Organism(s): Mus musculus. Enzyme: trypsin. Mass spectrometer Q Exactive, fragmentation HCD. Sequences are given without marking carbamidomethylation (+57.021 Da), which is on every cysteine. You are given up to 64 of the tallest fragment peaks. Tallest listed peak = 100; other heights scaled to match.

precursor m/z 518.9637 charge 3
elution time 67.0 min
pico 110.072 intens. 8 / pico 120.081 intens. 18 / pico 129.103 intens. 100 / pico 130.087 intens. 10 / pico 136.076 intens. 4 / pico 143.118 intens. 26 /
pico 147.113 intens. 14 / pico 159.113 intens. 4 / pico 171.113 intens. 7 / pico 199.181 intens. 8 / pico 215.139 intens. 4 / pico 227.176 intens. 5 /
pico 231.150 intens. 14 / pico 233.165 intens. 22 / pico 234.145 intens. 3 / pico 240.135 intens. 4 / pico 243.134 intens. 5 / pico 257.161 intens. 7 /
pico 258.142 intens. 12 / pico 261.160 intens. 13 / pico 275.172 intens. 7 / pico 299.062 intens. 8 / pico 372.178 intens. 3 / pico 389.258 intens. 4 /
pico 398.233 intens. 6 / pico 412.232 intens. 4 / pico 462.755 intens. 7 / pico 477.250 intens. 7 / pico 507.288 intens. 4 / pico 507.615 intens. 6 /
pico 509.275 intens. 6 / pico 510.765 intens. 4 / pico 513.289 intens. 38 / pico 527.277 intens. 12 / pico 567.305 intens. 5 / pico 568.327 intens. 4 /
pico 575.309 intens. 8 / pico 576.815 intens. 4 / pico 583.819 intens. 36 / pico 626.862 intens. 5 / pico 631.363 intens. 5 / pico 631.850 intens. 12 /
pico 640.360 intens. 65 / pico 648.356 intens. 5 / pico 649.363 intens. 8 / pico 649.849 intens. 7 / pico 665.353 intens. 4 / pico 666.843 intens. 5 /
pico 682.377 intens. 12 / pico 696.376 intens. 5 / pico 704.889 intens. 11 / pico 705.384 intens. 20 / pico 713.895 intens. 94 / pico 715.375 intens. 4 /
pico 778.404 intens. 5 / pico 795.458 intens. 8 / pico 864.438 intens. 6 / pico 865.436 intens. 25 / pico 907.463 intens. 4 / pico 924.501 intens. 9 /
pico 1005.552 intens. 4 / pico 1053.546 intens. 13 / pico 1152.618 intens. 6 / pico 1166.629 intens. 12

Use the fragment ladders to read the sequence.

For precursor m/z 518.9637 and charge 3+: neutral mass 1553.869 Da.

We read the y series from the C-terminus, starting from water plus a proton (19.018):
y1 147.113: +128.095 = K
y2 275.172: +128.059 = Q
y3 412.232: +137.060 = H
y4 568.327: +156.095 = R
y5 682.377: +114.050 = N
y6 795.458: +113.081 = L/I
y7 924.501: +129.043 = E
y8 1053.546: +129.045 = E
y9 1166.629: +113.083 = L/I
The last y ion falls 388.25 short of MH+, which corresponds to a gap (residues unknown)

Together the steps give <gap 388.25>LEELNRHQK, with each open stretch written as its mass. L stands for leucine or isoleucine, which have the same mass.

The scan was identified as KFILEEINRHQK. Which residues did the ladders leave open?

388.25: KFI, 388.247 by calculation
Calculated mass 1553.868 Da; observed 1553.869 Da.

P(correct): 99%
Peak labels:
* 110.072 = immonium H
* 120.081 = immonium F
* 129.103 = y1-18
* 130.087 = y1-17
* 147.113 = y1
* 199.181 = int IL-28
* 215.139 = int LE-28
* 227.176 = int IL
* 233.165 = int FI-28
* 243.134 = int LE
* 257.161 = y2-18
* 258.142 = y2-17
* 261.160 = int FI
* 275.172 = y2
* 372.178 = int LEE
* 389.258 = b3
* 398.233 = y6(2+)
* 412.232 = y3
* 462.755 = y7(2+)
* 513.289 = precursor-17(3+)
* 527.277 = y8(2+)
* 568.327 = y4
* 575.309 = y9-17(2+)
* 583.819 = y9(2+)
* 631.850 = b10-18(2+)
* 640.360 = y10(2+)
* 665.353 = y5-17
* 682.377 = y5
* 696.376 = b11-17(2+)
* 704.889 = b11(2+)
* 705.384 = y11-17(2+)
* 713.895 = y11(2+)
* 795.458 = y6
* 924.501 = y7
* 1053.546 = y8
* 1166.629 = y9